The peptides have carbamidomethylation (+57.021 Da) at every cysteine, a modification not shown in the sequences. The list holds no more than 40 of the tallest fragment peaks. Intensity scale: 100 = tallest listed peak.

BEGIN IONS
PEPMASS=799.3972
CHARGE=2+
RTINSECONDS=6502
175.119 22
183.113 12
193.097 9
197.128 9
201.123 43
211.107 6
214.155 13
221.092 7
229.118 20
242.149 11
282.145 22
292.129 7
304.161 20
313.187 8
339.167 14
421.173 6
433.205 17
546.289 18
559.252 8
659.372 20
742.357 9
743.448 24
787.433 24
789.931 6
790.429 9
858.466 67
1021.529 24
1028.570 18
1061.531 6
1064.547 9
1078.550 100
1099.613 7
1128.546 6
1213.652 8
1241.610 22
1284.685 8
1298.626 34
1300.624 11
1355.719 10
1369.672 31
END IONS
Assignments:
- y1, 175.12
- y2, 304.16
- y3, 433.21
- y4, 546.29
- y5, 659.37
- y6, 787.43
- y7, 858.47
- y8, 1021.53
- y9, 1078.55
- y10, 1241.61
- y11, 1298.63
- y12, 1369.67
- b2, 229.12
- y9-NH3, 1061.53
- b2-H2O, 211.11
- b3-H2O, 282.15
- b4-H2O, 339.17
- b6-H2O, 559.25
- a2, 201.12
- int. GY-CO, 193.10
- int. GY, 221.09
- int. AGY, 292.13
Top hit: EVAGYGYAQIIEER - 99%
Formula: C71H108N18O24
Monoisotopic mass: 1596.7784 Da
Precursor mass error: +0.9 ppm
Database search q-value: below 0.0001
Precursor neutral mass: 1596.780 Da
Stretches of unproven order: E1-V2
Looks chimeric with: QIAANAGLDGAIVLDR (2+, m/z 798.94): b2 242.15, b3 313.19, y10 1028.57, y11 1099.61, y12 1213.65, y13 1284.69, y14 1355.72

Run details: Digest: trypsin. Acquired with HCD fragmentation.